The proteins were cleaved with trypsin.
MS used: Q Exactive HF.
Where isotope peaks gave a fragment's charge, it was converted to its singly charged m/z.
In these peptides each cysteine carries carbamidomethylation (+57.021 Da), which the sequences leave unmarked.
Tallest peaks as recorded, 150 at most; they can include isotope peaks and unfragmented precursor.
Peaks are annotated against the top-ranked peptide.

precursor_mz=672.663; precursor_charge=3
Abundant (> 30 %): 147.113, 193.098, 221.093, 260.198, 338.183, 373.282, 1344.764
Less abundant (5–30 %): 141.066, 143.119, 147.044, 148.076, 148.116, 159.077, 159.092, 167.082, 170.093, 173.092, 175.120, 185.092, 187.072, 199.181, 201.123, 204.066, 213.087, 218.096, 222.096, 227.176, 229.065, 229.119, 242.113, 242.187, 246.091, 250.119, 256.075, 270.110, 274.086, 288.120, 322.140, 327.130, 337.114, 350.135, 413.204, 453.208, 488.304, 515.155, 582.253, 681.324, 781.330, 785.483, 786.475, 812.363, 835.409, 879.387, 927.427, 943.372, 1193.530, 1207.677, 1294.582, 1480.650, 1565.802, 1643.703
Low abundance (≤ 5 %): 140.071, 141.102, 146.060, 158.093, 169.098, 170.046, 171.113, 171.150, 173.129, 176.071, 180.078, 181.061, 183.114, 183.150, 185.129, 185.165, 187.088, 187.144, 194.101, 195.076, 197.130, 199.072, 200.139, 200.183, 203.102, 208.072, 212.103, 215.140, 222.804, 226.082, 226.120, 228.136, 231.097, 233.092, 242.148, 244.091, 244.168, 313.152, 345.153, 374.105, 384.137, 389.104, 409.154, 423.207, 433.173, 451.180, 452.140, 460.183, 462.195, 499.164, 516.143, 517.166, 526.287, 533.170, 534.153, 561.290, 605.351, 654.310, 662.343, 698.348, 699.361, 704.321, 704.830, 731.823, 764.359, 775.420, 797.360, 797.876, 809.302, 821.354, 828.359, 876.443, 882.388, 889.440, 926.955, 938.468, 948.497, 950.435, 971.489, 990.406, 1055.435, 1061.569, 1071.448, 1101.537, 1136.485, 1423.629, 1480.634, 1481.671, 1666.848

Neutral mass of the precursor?
2014.967 Da, i.e. (m/z − 1.00728) × 3.

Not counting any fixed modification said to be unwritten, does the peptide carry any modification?
No reportable modification.

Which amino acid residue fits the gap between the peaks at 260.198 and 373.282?
Peak-to-peak difference 113.084; matches leucine or isoleucine (L/I), residue mass 113.084.

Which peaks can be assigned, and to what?
| m/z | ion |
|---|---|
| 147.113 | y_1 |
| 260.198 | y_2 |
| 373.282 | y_3 |
| 187.144 | y_3++ |
| 488.304 | y_4 |
| 785.483 | y_7 |
| 1207.677 | y_10 |
| 1565.802 | y_13 |
| 1666.848 | y_14 |
| 926.955 | y_16++ |
| 221.093 | b_2 |
| 350.135 | b_3 |
| 451.180 | b_4 |
| 809.302 | b_7 |
| 1643.703 | b_14 |
| 242.187 | y_2-H2O |
| 889.440 | y_15-H2O++ |
| 433.173 | b_4-H2O |
| 193.098 | a_2 |
| 322.140 | a_3 |
| 270.110 | internal GET-H2O |
| 288.120 | internal GET |
| 345.153 | internal TGW |
| 413.204 | internal PSLD |
| 423.207 | internal HRE |
| 460.183 | internal TGWD |
| 526.287 | internal PSLDI |
| 159.092 | immonium W |
| 148.116 | y_1 isotope |
| 194.101 | a_2 isotope |
| 222.096 | b_2 isotope |

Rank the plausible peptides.
  YGETGWDHREPSLDIIK	confident

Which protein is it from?
Biotin carboxylase (SMACR_09567, A0A8S8ZG96), residues 1051 to 1067.

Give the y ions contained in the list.
y1, y2, y3, y4, y7, y10, y13, y14 and y16.

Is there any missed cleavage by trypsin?
1, located after R9.